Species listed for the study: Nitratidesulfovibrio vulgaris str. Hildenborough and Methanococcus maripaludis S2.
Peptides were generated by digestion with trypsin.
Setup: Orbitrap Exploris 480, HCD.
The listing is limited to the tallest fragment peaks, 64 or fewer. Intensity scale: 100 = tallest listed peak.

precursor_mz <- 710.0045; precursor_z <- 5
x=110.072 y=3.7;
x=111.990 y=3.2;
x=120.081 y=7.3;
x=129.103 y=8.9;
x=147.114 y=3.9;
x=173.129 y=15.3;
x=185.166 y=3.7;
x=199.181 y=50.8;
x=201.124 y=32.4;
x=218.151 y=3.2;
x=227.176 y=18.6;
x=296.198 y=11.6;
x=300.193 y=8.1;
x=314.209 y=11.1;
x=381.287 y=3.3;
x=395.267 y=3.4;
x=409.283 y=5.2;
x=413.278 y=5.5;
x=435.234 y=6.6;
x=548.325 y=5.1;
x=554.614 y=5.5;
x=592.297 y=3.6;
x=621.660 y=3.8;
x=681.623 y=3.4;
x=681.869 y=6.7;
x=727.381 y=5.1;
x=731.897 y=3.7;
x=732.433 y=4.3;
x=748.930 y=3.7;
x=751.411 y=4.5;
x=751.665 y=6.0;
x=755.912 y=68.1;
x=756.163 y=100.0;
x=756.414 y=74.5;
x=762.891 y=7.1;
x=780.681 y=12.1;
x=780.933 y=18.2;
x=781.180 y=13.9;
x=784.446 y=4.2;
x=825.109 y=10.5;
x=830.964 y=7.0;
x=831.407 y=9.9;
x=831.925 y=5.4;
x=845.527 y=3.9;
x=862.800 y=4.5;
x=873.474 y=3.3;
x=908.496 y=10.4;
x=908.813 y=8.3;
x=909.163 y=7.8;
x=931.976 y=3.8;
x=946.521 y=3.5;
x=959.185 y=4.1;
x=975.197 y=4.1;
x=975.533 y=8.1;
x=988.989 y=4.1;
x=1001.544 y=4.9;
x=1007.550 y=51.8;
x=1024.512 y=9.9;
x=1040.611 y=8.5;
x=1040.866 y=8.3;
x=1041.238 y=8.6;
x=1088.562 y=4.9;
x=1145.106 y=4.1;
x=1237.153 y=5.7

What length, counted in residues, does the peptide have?
33 residues.

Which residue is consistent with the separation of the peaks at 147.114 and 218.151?
gap=71.037; residue=alanine (A); residue mass=71.037

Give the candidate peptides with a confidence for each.
LLSLVPSIHIALLKADSIHATFASALRDMGWAK
Probability: 0.98

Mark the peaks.
y28+++ 1007.550
a2 199.181
y2-NH3 201.124
b2 227.176
b3-H2O 296.198
b3 314.209
y23+++ 825.109
y25+++ 908.496
y19++ 1024.512
y15++ 831.407
y1-H2O 129.103
y27+++ 13C 975.533
internal SLV 300.193
immonium F 120.081
y14++ 762.891
internal PSIH 435.234
y23++ 1237.153
y15+++ 554.614
internal LSLV 413.278
b4-H2O 409.283
y13++ 727.381
internal PSIHI 548.325
y20++ 1088.562
y24+++ 862.800
y27+++ 975.197
y21++ 1145.106
y18++ 988.989
y1 147.114
immonium H 110.072
y5 592.297
y2 218.151

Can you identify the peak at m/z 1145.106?
Identity of m/z 1145.106: y21++ - the last 21 residues (LKADSIHATFASALRDMGWAK), charge 2+.

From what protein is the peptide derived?
LUD domain-containing protein (DVU_1781, Q72B57, Nitratidesulfovibrio vulgaris), residues 151 to 183.

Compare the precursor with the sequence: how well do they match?
The m/z calculates to 709.9991, so the error is +7.6 ppm.